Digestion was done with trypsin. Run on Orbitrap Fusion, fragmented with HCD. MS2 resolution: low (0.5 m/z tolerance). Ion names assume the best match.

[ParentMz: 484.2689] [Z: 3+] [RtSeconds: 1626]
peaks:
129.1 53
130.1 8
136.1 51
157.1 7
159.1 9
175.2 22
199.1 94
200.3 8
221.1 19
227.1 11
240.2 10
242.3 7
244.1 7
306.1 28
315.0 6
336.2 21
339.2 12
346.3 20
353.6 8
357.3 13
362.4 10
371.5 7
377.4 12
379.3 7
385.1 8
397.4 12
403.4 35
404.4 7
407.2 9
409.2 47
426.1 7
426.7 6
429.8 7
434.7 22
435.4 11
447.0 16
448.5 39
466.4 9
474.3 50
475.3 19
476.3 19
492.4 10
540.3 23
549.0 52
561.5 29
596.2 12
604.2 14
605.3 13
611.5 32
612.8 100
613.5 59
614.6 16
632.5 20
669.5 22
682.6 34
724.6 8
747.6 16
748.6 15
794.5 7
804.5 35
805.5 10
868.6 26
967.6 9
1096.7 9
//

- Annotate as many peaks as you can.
  175.2 (y1 +R) | 346.3 (y3 +GN) | 474.3 (y4 +Q) | 611.5 (y5 +H) | 868.6 (y7 +WA) | 434.7 (y7++) | 967.6 (y8 +V) | 1096.7 (y9 +E) | 549.0 (y9++) | 612.8 (y10++ +K) | 409.2 (y10+++) | 669.5 (y11++ +I) | 447.0 (y11+++) | 227.1 (b2 +LI) | 466.4 (b4-H2O) | 159.1 (imm. W) | 475.3 (y4 M+1)

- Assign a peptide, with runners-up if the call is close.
  #1 LIKEVWAHQGNR: very strong, 99%

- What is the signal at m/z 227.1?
  The ion observed at m/z 227.1 is b2. It represents the first 2 residues (LI), charge 1+.

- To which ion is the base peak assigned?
  The identity of the m/z 612.8 peak is y10++: the last 10 residues (KEVWAHQGNR), charge 2+.